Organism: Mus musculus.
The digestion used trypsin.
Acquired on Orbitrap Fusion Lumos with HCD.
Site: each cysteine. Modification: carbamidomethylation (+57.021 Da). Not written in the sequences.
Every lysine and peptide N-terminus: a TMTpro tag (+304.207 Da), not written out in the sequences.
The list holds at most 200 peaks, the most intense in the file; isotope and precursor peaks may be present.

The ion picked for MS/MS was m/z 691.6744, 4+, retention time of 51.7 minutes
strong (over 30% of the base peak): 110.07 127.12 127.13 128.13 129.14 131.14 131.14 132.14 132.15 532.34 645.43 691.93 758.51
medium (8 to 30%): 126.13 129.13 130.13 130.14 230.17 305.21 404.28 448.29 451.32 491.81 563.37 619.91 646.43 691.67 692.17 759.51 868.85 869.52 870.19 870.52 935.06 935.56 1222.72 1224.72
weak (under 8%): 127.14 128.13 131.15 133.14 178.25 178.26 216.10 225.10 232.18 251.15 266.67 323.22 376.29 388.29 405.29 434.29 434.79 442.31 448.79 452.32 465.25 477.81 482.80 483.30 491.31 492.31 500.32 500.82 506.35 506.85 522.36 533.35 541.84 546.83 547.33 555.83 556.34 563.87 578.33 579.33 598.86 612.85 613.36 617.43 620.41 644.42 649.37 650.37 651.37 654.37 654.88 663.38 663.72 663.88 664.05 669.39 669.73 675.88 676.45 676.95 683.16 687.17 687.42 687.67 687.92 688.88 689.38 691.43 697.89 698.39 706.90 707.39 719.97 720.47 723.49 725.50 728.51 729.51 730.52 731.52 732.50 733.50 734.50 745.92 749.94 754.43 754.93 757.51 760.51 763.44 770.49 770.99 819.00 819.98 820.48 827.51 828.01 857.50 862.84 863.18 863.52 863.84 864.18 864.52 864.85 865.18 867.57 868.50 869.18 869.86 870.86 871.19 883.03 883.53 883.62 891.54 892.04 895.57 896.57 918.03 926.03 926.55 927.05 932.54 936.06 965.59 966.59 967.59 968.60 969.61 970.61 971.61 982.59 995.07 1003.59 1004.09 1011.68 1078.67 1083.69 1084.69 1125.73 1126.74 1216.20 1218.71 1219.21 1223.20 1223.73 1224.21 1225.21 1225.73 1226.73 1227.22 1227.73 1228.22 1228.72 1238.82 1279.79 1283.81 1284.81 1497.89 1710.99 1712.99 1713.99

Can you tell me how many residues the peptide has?
Peptide length = 16 residues.

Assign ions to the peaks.
131.14 (reporter) | 127.12 (reporter) | 132.14 (reporter) | 758.51 (b4+) | 131.14 (reporter) | 645.43 (b3+) | 127.13 (reporter) | 132.15 (reporter) | 110.07 (H immonium) | 128.13 (reporter) | 532.34 (b2+) | 129.14 (reporter) | 130.13 (reporter) | 129.13 (reporter) | 130.14 (reporter) | 451.32 (y1+) | 404.28 (b1+) | 759.51 (b4+ iso1) | 448.29 (b5++) | 646.43 (b3+ iso1) | 563.37 (y4++) | 935.56 (y11++ iso1) | 491.81 (b6++) | 935.06 (y11++) | 126.13 (reporter) | 691.67 (precursor++++) | 305.21 (intact tag) | 619.91 (y5++) | 612.85 (b8++) | 687.42 (precursor-NH3++++) | 827.51 (y9++) | 719.97 (y7++) | 697.89 (b10-H2O++) | 770.49 (y8++) | 698.39 (b10-H2O++ iso1) | 225.10 (HS internal) | 1125.73 (y4+) | 687.67 (precursor-NH3++++ iso1) | 482.80 (b6-H2O++) | 617.43 (a3+) | 895.57 (b5+) | 730.52 (a4+) | 448.79 (b5++ iso1) | 555.83 (b7++) | 546.83 (b7-H2O++) | 1004.09 (y12++ iso1) | 563.87 (y4++ iso1) | 216.10 (SQ internal) | 770.99 (y8++ iso1) | 613.36 (b8++ iso1) | 754.93 (b11-H2O++ iso1) | 720.47 (y7++ iso1) | 926.55 (y11-NH3++) | 533.35 (b2+ iso1) | 663.38 (b9++) | 828.01 (y9++ iso1) | 891.54 (y10++) | 654.37 (b9-H2O++) | 754.43 (b11-H2O++) | 506.35 (y3++) | 376.29 (a1+) | 128.13 (reporter) | 892.04 (y10++ iso1) | 676.45 (y6++) | 669.73 (y12+++ iso1) | 452.32 (y1+ iso1) | 492.31 (b6++ iso1) | 883.03 (y10-NH3++) | 896.57 (b5+ iso1) | 620.41 (y5++ iso1) | 1003.59 (y12++) | 687.17 (precursor-H2O++++) | 434.29 (y1-NH3+) | 927.05 (y11-NH3++ iso1) | 442.31 (y2++) | 669.39 (y12+++) | 819.00 (y9-NH3++) | 654.88 (b9-H2O++ iso1) | 1238.82 (y5+) | 883.62 (y2+) | 676.95 (y6++ iso1) | 867.57 (a5+) | 706.90 (b10++) | 763.44 (b11++) | 707.39 (b10++ iso1) | 556.34 (b7++ iso1) | 483.30 (b6-H2O++ iso1) | 995.07 (y12-NH3++) | 133.14 (reporter) | 687.92 (precursor-NH3++++ iso2) | 663.88 (b9++ iso1) | 1126.74 (y4+ iso1) | 405.29 (b1+ iso1) | 506.85 (y3++ iso1) | 936.06 (y11++ iso2) | 760.51 (b4+ iso2) | 1011.68 (y3+) | 251.15 (LH internal) | 820.48 (b12++ iso1) | 819.98 (b12++) | 131.15 (reporter) | 982.59 (b6+) | 883.53 (y10-NH3++ iso1) | 127.14 (reporter) | 547.33 (b7-H2O++ iso1) | 731.52 (a4+ iso1)

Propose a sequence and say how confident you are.
VQLLHSQNTSLINQKK (99%)

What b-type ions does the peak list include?
b1, b2, b3, b4, b5, b6, b7, b8, b9, b10, b11 and b12.

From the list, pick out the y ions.
y1, y2, y3, y4, y5, y6, y7, y8, y9, y10, y11 and y12.

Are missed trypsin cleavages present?
1, C-terminal to K15.